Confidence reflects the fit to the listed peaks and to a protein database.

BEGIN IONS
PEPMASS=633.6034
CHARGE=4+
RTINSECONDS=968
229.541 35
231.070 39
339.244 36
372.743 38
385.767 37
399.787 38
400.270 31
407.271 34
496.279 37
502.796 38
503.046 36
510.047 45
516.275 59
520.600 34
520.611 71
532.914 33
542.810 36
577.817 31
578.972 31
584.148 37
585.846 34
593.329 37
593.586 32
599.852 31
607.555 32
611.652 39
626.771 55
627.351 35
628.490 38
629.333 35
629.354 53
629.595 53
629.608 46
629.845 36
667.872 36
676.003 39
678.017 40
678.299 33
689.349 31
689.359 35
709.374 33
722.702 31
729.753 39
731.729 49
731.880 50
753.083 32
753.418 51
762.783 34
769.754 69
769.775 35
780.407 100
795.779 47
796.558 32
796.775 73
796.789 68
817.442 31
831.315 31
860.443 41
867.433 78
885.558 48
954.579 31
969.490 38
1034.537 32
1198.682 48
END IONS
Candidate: PKIKAFLSSPEHVNRPINGNGKQ
How sure: fairly confident
Molecular formula: C112H183N35O32 | Bond coverage: 8 of 22 | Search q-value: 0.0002 | Precursor neutral mass: 2530.384 Da | Residues the ladder does not order: P1-I3, K4-L7, H12-G21
Peak identities: 339.244 [b3], 520.611 [y14^3], 599.852 [b11^2], 629.354 [parent-NH3^4], 629.608 [parent-NH3^4 M+1], 731.729 [y20^3], 731.880 [y13^2], 753.083 [b21^3], 753.418 [b21^3 M+1], 780.407 [y14^2], 795.779 [b22^3], 867.433 [y16^2], 885.558 [b8], 954.579 [b9-H2O], 1198.682 [b11]

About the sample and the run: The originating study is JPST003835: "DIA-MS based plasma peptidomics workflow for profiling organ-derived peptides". The sample was prepared from Mus musculus. Which protease was used? None; the peptides were measured undigested. Data acquired on timsTOF HT.